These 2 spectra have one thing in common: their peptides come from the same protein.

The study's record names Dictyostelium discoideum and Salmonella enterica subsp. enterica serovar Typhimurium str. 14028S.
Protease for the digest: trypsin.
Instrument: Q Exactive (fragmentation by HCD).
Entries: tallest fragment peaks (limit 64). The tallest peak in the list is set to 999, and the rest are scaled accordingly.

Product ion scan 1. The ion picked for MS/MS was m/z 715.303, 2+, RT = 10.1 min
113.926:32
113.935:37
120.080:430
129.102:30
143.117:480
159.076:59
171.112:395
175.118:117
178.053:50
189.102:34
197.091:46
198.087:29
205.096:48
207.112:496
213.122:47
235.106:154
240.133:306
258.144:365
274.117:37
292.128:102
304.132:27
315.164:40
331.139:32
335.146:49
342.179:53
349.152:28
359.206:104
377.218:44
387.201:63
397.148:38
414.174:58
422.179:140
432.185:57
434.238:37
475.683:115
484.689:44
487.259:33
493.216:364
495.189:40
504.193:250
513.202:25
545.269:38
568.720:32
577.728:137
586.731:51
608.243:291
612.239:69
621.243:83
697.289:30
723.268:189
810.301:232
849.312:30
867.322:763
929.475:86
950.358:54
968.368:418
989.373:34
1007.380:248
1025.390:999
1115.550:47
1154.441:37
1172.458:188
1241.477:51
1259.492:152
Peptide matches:
#1 GLSFGTGSDDASC[Carbamidomethyl]R | confident
Ion assignments:
imm. F: 120.080
a2: 143.117
int GT: 159.076
b2: 171.112
y1: 175.118
int FG: 205.096
int SF-CO: 207.112
int SF: 235.106
b3-H2O: 240.133
b3: 258.144
int SFG-H2O: 274.117
int SFG: 292.128
y2: 335.146
b4-H2O: 387.201
y3: 422.179
y9-H2O++: 475.683
y9++: 484.689
y4: 493.216
y10-H2O++: 504.193
y10++: 513.202
b6-H2O: 545.269
y11-H2O++: 577.728
y11++: 586.731
y5: 608.243
y12-H2O++: 621.243
y6: 723.268
y7: 810.301
y8-H2O: 849.312
y8: 867.322
y9-H2O: 950.358
y9: 968.368
y10-H2O: 1007.380
y10: 1025.390
y11-H2O: 1154.441
y11: 1172.458
y12-H2O: 1241.477
y12: 1259.492

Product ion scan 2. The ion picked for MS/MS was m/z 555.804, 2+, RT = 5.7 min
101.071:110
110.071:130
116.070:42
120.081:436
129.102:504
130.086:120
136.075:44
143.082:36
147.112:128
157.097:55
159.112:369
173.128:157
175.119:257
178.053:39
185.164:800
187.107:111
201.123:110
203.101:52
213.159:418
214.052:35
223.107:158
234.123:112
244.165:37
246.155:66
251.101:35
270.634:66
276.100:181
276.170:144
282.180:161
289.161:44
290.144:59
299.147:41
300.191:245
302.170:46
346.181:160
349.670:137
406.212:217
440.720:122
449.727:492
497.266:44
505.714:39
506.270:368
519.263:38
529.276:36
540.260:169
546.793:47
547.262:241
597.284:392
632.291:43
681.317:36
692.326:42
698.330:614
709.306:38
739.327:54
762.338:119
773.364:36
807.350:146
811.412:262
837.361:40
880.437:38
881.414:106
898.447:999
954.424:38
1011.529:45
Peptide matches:
#1 VLSLTGH[Carbamidomethyl]GNR | probable
Ion assignments:
imm. H: 110.071
int LS-CO: 173.128
y1: 175.119
a2: 185.164
int LS: 201.123
b2: 213.159
b3-H2O: 282.180
y2: 289.161
y5++: 299.147
b3: 300.191
int SLT: 302.170
y3: 346.181
y6++: 349.670
y7++: 406.212
y8-H2O++: 440.720
y8++: 449.727
y9-H2O++: 497.266
y9++: 506.270
y4: 540.260
parent-H2O++: 546.793
y5: 597.284
y6: 698.330
y7: 811.412
y8-H2O: 880.437
y8-NH3: 881.414
y8: 898.447
y9: 1011.529

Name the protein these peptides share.
Guanine nucleotide-binding protein subunit beta (gpbA, P36408, Dictyostelium discoideum).

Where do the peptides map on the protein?
GLSFGTGSDDASCR (245-258), VLSLTGHGNR (312-321).

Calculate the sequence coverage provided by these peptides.
7% of the sequence (24 out of 347 residues).